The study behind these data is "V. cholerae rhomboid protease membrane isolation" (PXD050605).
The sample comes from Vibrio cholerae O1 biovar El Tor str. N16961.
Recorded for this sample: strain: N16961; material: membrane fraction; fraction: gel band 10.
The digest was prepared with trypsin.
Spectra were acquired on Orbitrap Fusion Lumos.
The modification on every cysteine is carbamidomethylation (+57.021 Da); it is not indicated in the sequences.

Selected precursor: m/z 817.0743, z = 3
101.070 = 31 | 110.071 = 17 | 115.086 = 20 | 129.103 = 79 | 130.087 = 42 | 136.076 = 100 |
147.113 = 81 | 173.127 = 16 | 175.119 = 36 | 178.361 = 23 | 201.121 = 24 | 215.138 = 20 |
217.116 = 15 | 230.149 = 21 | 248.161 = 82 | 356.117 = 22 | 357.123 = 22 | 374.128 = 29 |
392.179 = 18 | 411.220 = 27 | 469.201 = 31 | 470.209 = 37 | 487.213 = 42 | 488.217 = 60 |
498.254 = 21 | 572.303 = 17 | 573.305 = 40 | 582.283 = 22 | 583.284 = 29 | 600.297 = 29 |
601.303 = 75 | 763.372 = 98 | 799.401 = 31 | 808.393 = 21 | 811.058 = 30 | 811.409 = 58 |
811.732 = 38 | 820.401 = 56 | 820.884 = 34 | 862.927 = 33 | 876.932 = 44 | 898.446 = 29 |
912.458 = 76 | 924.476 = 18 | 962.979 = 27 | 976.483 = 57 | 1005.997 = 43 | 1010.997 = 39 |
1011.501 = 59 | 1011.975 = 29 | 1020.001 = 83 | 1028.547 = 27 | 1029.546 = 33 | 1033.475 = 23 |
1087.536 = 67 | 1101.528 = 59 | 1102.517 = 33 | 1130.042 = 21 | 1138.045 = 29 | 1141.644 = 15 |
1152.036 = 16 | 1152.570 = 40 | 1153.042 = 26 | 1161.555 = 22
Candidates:
- AAQEEAARANERIDNIAQSYTK [high]
Calculated mass: 2448.1993 Da | Matched intensity: 52% | Bonds covered: 10 of 21 | Source protein: Major outer membrane lipoprotein Lpp (lpp, Q9KNA6) | Protein positions: 98-119 | Protein's organism: Vibrio cholerae | Neutral mass: 2448.201 Da | Residues whose order the peaks leave open: A1-A9, N10-R12, I13-D14
Labelled peaks:
101.070 = 31 [immonium Q] | 110.071 = 17 [?] | 115.086 = 20 [a2] | 129.103 = 79 [y1-H2O] | 130.087 = 42 [y1-NH3] | 136.076 = 100 [immonium Y] |
147.113 = 81 [y1] | 173.127 = 16 [?] | 175.119 = 36 [?] | 178.361 = 23 [?] | 201.121 = 24 [?] | 215.138 = 20 [?] |
217.116 = 15 [?] | 230.149 = 21 [y2-H2O] | 248.161 = 82 [y2] | 356.117 = 22 [?] | 357.123 = 22 [?] | 374.128 = 29 [?] |
392.179 = 18 [?] | 411.220 = 27 [y3] | 469.201 = 31 [?] | 470.209 = 37 [?] | 487.213 = 42 [?] | 488.217 = 60 [?] |
498.254 = 21 [y4] | 572.303 = 17 [?] | 573.305 = 40 [?] | 582.283 = 22 [?] | 583.284 = 29 [?] | 600.297 = 29 [?] |
601.303 = 75 [?] | 763.372 = 98 [b14^2] | 799.401 = 31 [?] | 808.393 = 21 [?] | 811.058 = 30 [precursor-H2O^3] | 811.409 = 58 [precursor-NH3^3] |
811.732 = 38 [?] | 820.401 = 56 [b15^2] | 820.884 = 34 [?] | 862.927 = 33 [?] | 876.932 = 44 [b16^2] | 898.446 = 29 [b9] |
912.458 = 76 [b17^2] | 924.476 = 18 [y8] | 962.979 = 27 [?] | 976.483 = 57 [b18^2] | 1005.997 = 43 [?] | 1010.997 = 39 [b19-H2O^2] |
1011.501 = 59 [b19-NH3^2] | 1011.975 = 29 [?] | 1020.001 = 83 [b19^2] | 1028.547 = 27 [?] | 1029.546 = 33 [?] | 1033.475 = 23 [?] |
1087.536 = 67 [?] | 1101.528 = 59 [b20^2] | 1102.517 = 33 [?] | 1130.042 = 21 [?] | 1138.045 = 29 [?] | 1141.644 = 15 [?] |
1152.036 = 16 [b21^2] | 1152.570 = 40 [y10] | 1153.042 = 26 [?] | 1161.555 = 22 [?]